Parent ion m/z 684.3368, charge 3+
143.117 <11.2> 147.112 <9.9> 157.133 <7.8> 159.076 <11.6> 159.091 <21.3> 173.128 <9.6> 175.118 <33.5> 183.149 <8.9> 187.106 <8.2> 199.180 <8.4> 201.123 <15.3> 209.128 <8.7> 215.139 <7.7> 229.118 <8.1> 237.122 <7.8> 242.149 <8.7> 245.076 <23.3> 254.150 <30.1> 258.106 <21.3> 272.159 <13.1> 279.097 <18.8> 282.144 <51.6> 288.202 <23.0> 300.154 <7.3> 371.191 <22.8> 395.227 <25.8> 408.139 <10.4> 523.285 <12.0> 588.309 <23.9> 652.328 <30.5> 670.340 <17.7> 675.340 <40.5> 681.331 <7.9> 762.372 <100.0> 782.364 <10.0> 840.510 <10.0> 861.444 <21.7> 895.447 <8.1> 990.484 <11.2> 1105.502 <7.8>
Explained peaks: y1 = 175.12, y2 = 288.20, y3++ = 209.13, y5 = 588.31, y6 = 675.34, y7 = 762.37, y8 = 861.44, y9 = 990.48, y10 = 1105.50, b2 = 300.15, b5 = 670.34, b2-H2O = 282.14, b3-H2O = 395.23, b4-H2O = 523.29, b5-H2O = 652.33, a1 = 159.08, a2 = 272.16, internal VS = 187.11, internal EV-CO = 201.12, internal EV = 229.12, internal LQ = 242.15, internal DE = 245.08, internal QE = 258.11, internal YD = 279.10, internal LQE = 371.19, internal YDE = 408.14
Assignment: E[Carbamidomethyl]ILQEIYDEVSSGNEIR
Confidence in the match: 55%
Lower-ranked matches: [Carbamidomethyl]-EILQEIYDEVSSGNEIR (15%)
Too few site-determining ions to place the modification firmly.

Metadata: Taxon: Phaeodactylum tricornutum. The sample: material: cells. Protease used: trypsin. Instrument for these spectra: Q Exactive Plus.